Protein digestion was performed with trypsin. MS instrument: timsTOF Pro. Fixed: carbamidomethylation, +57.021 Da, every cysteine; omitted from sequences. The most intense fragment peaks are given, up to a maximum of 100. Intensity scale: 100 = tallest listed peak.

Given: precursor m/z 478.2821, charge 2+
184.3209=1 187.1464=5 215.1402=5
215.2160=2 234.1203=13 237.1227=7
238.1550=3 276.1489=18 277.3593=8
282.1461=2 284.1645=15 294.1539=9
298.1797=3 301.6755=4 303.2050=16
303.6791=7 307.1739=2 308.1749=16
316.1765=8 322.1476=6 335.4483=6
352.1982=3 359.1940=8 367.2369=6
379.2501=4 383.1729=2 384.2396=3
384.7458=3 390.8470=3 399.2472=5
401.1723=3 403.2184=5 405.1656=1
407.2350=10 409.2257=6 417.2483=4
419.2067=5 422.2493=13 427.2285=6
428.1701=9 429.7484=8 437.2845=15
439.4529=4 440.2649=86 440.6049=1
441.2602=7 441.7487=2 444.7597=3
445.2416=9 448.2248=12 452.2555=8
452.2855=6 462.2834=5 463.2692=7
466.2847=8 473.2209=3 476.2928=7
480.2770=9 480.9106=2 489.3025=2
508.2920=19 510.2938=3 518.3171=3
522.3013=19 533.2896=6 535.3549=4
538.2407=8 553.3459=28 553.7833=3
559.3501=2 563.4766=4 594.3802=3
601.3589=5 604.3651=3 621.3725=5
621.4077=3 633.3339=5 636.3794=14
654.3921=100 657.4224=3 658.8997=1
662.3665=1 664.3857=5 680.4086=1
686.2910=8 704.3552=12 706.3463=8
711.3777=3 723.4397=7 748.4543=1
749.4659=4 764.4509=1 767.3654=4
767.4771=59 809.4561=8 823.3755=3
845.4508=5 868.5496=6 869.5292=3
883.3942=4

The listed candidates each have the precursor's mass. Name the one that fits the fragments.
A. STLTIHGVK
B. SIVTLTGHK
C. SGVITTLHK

Option A, STLTIHGVK.

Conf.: almost certain, 99%
Ions assigned:
m/z 654.3921: y6
m/z 440.2649: y4
m/z 767.4771: y7
m/z 553.3459: y5
m/z 303.2050: y3
m/z 284.1645: b3-H2O
m/z 636.3794: y6-H2O
m/z 422.2493: y4-H2O
m/z 294.1539: HGV internal
m/z 809.4561: b8
m/z 403.2184: b4
m/z 215.1402: TL internal
m/z 749.4659: y7-H2O
m/z 352.1982: TIH internal
m/z 384.2396: y7++